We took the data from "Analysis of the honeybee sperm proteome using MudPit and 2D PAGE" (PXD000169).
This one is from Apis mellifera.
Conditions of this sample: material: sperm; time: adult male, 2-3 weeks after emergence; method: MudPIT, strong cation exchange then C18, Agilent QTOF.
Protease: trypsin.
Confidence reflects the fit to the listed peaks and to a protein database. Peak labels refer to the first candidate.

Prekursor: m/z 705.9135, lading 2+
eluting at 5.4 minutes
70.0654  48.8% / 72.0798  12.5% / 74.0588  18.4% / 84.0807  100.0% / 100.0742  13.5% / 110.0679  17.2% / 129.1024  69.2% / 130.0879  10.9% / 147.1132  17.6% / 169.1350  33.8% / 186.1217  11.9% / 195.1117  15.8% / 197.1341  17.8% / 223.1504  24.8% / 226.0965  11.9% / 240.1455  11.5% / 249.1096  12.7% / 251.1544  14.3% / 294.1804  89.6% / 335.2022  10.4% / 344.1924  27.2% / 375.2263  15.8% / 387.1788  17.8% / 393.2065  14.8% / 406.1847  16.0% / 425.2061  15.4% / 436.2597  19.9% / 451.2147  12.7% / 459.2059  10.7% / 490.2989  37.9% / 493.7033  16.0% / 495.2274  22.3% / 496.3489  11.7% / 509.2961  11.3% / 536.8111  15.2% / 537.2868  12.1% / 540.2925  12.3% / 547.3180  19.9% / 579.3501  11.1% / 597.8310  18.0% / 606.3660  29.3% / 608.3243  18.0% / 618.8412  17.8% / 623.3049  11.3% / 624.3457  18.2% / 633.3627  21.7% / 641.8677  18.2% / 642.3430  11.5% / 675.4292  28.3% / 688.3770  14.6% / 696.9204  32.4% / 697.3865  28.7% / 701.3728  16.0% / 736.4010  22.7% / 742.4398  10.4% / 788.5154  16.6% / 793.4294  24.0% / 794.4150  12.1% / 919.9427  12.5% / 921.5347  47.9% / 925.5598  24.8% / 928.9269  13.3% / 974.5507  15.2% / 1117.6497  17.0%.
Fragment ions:
  147.1132 y1
  294.1804 y2
  490.2989 y4
  675.4292 y6
  788.5154 y7
  925.5598 y8
  606.3660 y11^2
  641.8677 y12^2
  623.3049 b6
  736.4010 b7
  793.4294 b8
  921.5347 b9
  1117.6497 b11
  129.1024 y1-18
  130.0879 y1-17
  597.8310 y11-17^2
  633.3627 y12-17^2
  624.3457 b12-17^2
  696.9204 precursor-18^2
  697.3865 precursor-17^2
  186.1217 internal GK
  251.1544 internal HL
  344.1924 internal PVF
  70.0654 imm(P)
  72.0798 imm(V)
  74.0588 imm(T)
  84.0807 imm(K-17)
Shortlist:
- KAGTQHLGKPVFK - near certain
Modified residues: none | Precursor mass error: -1.3 ppm | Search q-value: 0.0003 | Protein match: Succinate--CoA ligase [ADP/GDP-forming] subunit alpha, mitochondrial (LOC551403, A0A7M7R8B3) | Position in protein: 75-87 | Neutral mass: 1409.812 Da | Order not fixed by the main ion series: G3-Q5, P10-V11